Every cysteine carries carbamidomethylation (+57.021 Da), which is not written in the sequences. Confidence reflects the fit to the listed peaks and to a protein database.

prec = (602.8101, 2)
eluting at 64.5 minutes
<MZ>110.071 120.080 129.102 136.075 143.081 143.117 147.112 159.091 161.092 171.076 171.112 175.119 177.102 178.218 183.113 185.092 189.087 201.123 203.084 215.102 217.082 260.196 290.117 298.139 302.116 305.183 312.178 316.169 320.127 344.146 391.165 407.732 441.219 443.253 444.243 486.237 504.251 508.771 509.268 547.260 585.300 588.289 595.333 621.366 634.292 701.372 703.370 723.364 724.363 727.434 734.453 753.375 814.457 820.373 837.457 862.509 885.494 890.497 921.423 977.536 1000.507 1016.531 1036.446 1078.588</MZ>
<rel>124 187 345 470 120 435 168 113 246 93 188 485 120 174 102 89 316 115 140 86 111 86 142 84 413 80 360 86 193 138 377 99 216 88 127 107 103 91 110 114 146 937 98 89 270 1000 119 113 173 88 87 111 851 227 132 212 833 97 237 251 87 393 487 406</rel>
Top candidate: TSMALLFEHR
Match probability: 0.99
Monoisotopic mass: 1203.6070 Da
Mass error: -1.1 ppm
Bond coverage: 8 of 9
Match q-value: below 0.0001
Taxon: Homo sapiens
Neutral mass: 1203.606 Da
Residues the ladder does not order: T1-S2
Fragment assignments: 175.119 -> y1, 312.178 -> y2, 441.219 -> y3, 588.289 -> y4, 701.372 -> y5, 814.457 -> y6, 407.732 -> y6++, 885.494 -> y7, 443.253 -> y7++, 1016.531 -> y8, 508.771 -> y8++, 189.087 -> b2, 320.127 -> b3, 391.165 -> b4, 504.251 -> b5, 171.076 -> b2-H2O, 302.116 -> b3-H2O, 486.237 -> b5-H2O, 161.092 -> a2, 203.084 -> internal-MA, 290.117 -> internal-SMA, 316.169 -> internal-MAL, 110.071 -> H immonium, 120.080 -> F immonium, 509.268 -> y8++ isotope
Probably co-isolated: AVDTWSWGER, charge 2, m/z 603.78; its peaks: 171.112 -> b2, 547.260 -> y4, 634.292 -> y5, 820.373 -> y6, 921.423 -> y7, 1036.446 -> y8

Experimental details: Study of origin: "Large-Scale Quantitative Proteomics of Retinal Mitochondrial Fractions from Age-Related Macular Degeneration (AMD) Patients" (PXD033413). The biological material was derived from Homo sapiens. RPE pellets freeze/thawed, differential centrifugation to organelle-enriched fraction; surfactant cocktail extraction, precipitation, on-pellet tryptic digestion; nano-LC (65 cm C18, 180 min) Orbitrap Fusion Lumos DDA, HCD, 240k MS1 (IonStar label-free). The sample: material: retinal pigment epithelium, organelle-enriched fraction; clinical group: no AMD (Minnesota Grading System stage 1). Proteins were cut into peptides with trypsin. Tandem mass spectra were obtained on Orbitrap Fusion Lumos.